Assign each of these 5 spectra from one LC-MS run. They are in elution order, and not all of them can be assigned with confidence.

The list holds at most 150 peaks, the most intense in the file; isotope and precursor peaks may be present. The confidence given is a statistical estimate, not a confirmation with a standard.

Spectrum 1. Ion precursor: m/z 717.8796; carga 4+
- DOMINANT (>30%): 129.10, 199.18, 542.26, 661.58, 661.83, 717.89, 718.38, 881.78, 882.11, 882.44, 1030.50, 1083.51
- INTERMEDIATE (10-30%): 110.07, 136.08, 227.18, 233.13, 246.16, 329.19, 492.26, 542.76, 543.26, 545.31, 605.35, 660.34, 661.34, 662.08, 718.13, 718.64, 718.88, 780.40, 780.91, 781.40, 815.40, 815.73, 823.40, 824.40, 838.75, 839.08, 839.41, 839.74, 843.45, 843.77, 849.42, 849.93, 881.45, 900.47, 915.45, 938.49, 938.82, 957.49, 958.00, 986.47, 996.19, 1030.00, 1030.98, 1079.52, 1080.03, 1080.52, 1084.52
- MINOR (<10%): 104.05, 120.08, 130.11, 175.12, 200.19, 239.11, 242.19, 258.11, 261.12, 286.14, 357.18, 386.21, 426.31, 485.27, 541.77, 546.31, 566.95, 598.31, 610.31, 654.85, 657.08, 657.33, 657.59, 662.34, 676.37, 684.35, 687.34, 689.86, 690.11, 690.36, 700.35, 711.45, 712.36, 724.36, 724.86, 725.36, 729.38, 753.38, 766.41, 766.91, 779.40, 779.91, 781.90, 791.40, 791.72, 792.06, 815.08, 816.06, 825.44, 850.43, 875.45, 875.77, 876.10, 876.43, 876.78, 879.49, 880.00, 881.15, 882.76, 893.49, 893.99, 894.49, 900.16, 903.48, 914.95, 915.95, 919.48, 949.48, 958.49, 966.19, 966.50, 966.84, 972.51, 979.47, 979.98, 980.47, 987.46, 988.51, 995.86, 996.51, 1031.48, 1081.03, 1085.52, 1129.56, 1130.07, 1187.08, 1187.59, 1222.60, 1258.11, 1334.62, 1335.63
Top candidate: IIKAADVVTEMHLINHPYYDGVE(+14.02)AR, fairly high
Ions assigned:
881.78: y23+++ isotope
199.18: a2+
882.11: y23+++ 2nd isotope
542.26: y9++
1083.51: y9+
661.83: y23++++ 2nd isotope
882.44: y23+++ 3rd isotope
661.58: y23++++ isotope
1030.50: y17++ isotope
881.45: y23+++
823.40: y7+
110.07: imm. H
839.41: y22+++ 2nd isotope
542.76: y9++ isotope
839.08: y22+++ isotope
661.34: y23++++
1084.52: y9+ isotope
1030.00: y17++
545.31: y5+
780.91: y13++
662.08: y23++++ 3rd isotope
246.16: y2+
1080.03: y18++ isotope
986.47: y8+
824.40: y7+ isotope
849.42: y14++
1080.52: y18++ 2nd isotope
849.93: y14++ isotope
227.18: b2+
136.08: imm. Y
839.74: y22+++ 3rd isotope
1079.52: y18++
543.26: y9++ 2nd isotope
915.45: y15++ isotope
660.34: y6+
838.75: y22+++
258.11: int. AAD
175.12: y1+
357.18: int. AADV
914.95: y15++
711.45: b7+
791.72: y20+++ isotope
850.43: y14++ 2nd isotope
724.86: y12++ isotope
1085.52: y9+ 2nd isotope
724.36: y12++
426.31: b4+
979.98: y16++ isotope
1335.63: y11+ isotope
1081.03: y18++ 3rd isotope
792.06: y20+++ 2nd isotope
915.95: y15++ 2nd isotope
546.31: y5+ isotope
1334.62: y11+
386.21: int. KAAD
200.19: a2+ isotope
894.49: b16++ 2nd isotope
980.47: y16++ 2nd isotope
893.49: b16++
893.99: b16++ isotope
979.47: y16++
286.14: int. ADV
104.05: imm. M
725.36: y12++ 2nd isotope
791.40: y20+++
610.31: y15+++
654.85: b12++

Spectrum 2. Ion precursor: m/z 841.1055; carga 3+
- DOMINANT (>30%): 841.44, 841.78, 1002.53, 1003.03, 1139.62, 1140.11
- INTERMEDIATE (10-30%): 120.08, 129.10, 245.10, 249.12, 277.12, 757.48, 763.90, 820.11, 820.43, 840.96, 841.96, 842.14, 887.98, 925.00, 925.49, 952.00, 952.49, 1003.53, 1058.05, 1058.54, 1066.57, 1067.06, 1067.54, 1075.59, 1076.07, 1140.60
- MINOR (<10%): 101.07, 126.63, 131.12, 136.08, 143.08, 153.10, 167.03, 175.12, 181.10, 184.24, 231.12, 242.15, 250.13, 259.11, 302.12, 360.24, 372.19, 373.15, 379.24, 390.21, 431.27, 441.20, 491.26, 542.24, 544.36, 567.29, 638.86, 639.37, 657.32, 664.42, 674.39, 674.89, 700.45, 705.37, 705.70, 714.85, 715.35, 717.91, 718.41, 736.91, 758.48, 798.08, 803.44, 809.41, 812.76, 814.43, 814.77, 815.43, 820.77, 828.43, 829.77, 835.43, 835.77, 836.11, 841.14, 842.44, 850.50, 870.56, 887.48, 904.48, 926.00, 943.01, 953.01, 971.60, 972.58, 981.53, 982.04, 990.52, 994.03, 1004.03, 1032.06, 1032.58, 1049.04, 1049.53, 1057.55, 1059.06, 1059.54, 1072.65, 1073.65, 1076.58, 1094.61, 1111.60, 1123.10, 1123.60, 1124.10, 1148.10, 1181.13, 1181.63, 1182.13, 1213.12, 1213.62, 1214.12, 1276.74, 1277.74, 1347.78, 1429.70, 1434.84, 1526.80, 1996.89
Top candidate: EFLQTED(-18.01)ELSAGFTTIGGVLAGRK, low / EFLQTEDE(-18.01)LSAGFTTIGGVLAGRK, very low
Ions assigned, assuming the first:
1002.53: y20++
1003.03: y20++ isotope
757.48: y8+
1003.53: y20++ 2nd isotope
277.12: b2+
249.12: a2+
1066.57: y21++
952.00: y19++
1058.05: y21-NH3++
952.49: y19++ isotope
120.08: imm. F
887.98: y18++ isotope
129.10: y1-H2O+
758.48: y8+ isotope
242.15: int. LQ
1123.10: y22++
718.41: y15++ isotope
1124.10: y22++ 2nd isotope
1276.74: y13+
971.60: y10+
1123.60: y22++ isotope
372.19: b3-H2O+
1072.65: y11+
717.91: y15++
887.48: y18++
390.21: b3+
544.36: y5+
1073.65: y11+ isotope
1057.55: y21-H2O++
994.03: y20-NH3++
1004.03: y20++ 3rd isotope
259.11: b2-H2O+
700.45: y7+
835.43: precursor-NH3+++
1277.74: y13+ isotope
674.39: y14++
870.56: y9+
1434.84: y15+
943.01: y19-H2O++
1347.78: y14+
250.13: a2+ isotope
638.86: y13++
101.07: imm. Q
674.89: y14++ isotope
379.24: y8++
431.27: y4+
360.24: y3+

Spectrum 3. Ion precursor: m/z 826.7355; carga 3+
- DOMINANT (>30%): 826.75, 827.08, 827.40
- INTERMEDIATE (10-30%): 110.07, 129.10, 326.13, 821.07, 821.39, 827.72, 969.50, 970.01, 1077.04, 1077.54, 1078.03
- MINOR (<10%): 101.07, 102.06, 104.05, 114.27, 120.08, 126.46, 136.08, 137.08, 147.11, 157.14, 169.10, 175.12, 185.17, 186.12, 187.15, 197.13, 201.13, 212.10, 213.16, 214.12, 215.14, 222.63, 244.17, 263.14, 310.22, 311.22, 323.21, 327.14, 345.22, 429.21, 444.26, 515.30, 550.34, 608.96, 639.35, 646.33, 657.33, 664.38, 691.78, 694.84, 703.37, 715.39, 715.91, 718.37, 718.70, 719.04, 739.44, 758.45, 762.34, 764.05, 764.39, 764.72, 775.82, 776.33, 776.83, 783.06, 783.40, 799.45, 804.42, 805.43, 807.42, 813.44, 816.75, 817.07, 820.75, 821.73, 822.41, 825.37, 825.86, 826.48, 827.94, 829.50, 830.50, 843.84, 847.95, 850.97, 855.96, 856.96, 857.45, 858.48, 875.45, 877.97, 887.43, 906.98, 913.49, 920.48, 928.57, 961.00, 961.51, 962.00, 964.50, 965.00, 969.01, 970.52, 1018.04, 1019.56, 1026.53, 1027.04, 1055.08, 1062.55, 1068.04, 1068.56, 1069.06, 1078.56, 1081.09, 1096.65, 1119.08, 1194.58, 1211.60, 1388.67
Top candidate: MGHPESEVYLSNPAVAAASAILGR with a calcium ion in place of two protons (+37.947 Da); the site is not settled, low
Ions assigned:
1077.54: y21++ isotope
1077.04: y21++
110.07: imm. H
326.13: b3+
821.07: precursor-NH3+++
829.50: y9+
136.08: imm. Y
820.75: precursor-H2O+++
928.57: y10+
775.82: b14++
1068.04: y21-H2O++
691.78: b12++
102.06: imm. E
830.50: y9+ isotope
1096.65: y12+
920.48: y18++
104.05: imm. M
758.45: y8+
783.06: y23+++
175.12: y1+
214.12: int. AAA
137.08: imm. Y isotope

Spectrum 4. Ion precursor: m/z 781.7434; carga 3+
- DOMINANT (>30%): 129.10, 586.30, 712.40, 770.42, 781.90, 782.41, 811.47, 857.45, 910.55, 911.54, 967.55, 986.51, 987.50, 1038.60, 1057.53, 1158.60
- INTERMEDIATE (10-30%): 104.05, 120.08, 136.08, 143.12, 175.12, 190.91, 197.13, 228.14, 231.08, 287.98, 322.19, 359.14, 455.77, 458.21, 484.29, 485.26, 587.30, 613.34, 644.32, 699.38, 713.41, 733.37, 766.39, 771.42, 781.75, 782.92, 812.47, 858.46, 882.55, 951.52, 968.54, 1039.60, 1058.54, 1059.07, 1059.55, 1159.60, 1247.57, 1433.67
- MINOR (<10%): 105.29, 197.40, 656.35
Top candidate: none found

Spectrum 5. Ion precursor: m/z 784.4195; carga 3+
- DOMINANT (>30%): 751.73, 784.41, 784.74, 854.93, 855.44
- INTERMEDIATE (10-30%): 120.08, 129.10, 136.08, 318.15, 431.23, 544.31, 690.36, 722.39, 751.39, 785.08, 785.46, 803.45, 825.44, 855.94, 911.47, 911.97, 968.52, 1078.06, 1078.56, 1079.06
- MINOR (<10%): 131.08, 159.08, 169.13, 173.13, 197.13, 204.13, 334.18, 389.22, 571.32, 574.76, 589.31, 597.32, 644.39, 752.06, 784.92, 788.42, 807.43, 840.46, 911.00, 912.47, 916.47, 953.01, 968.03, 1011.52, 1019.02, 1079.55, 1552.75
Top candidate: VPGYILPVDTDGISVLTGWAAGK with a sodium ion in place of a proton (+21.982 Da) (unlocalised), low
Ions assigned:
784.41: precursor+++
855.44: y17++ isotope
854.93: y17++
751.73: y22+++ isotope
1078.56: y21++ isotope
911.47: y18++
911.97: y18++ isotope
431.23: int. PGYI
855.94: y17++ 2nd isotope
129.10: y1-H2O+
318.15: int. PGY
751.39: y22+++
1078.06: y21++
1079.06: y21++ 2nd isotope
544.31: int. PGYIL
136.08: imm. Y
690.36: y7+
803.45: y8+
1079.55: y21++ 3rd isotope
912.47: y18++ 2nd isotope
197.13: b2+
752.06: y22+++ 2nd isotope
334.18: int. GYI
204.13: y2+
589.31: y6+
169.13: a2+
968.03: y19++
571.32: y12-H2O++

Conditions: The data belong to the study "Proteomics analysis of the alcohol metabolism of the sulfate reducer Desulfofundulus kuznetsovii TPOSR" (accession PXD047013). Organism of origin: Desulfofundulus sp. TPOSR. Conditions of this sample: strain: TPOSR (DSM 110707); genome: GCF_011393055.1; material: cells; treatment: lactate (20 mM) as electron donor; time: mid-exponential phase. Enzymatic digestion was performed using trypsin. The instrument in this experiment was Orbitrap Exploris 480; ions were fragmented by HCD.